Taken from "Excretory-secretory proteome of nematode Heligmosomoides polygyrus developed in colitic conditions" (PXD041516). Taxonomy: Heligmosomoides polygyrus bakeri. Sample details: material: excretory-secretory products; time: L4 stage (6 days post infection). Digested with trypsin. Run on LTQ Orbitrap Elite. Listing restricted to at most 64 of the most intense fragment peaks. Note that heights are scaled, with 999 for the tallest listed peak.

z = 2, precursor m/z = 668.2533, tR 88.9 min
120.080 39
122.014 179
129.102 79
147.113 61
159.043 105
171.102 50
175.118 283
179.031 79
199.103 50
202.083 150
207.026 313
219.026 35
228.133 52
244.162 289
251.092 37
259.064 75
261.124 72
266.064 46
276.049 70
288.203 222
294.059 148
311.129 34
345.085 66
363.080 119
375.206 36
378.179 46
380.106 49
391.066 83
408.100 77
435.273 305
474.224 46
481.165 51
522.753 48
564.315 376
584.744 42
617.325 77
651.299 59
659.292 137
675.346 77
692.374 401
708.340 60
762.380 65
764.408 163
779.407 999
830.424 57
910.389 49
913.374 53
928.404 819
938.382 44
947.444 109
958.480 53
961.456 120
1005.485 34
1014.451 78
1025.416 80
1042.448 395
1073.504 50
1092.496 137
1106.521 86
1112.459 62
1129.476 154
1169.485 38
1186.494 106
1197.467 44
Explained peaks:
120.080  imm(F)
175.118  y1
179.031  a2
202.083  int. SN
207.026  b2
266.064  a3
276.049  b3-H2O
288.203  y2
294.059  b3
380.106  a4
408.100  b4
435.273  y3
564.315  y4
584.744  y10-H2O^2
675.346  y5-NH3
692.374  y5
762.380  y6-NH3
779.407  y6
910.389  y7-H2O
928.404  y7
1025.416  y8-NH3
1042.448  y8
1112.459  y9-NH3
1129.476  y9
1169.485  y10-NH3
1186.494  y10
Leading candidate: C[Methylthio]GSNC[Methylthio]SQEFLR
Match probability: 0.99
Also possible: none found
Precursor error: +3.3 ppm; Intensity explained: 65%; Source protein: Sushi domain-containing protein (HPBE_LOCUS4420, A0A183FDQ9); Protein positions: 97-107; Species: Heligmosomoides polygyrus; Order not fixed by the main ion series: none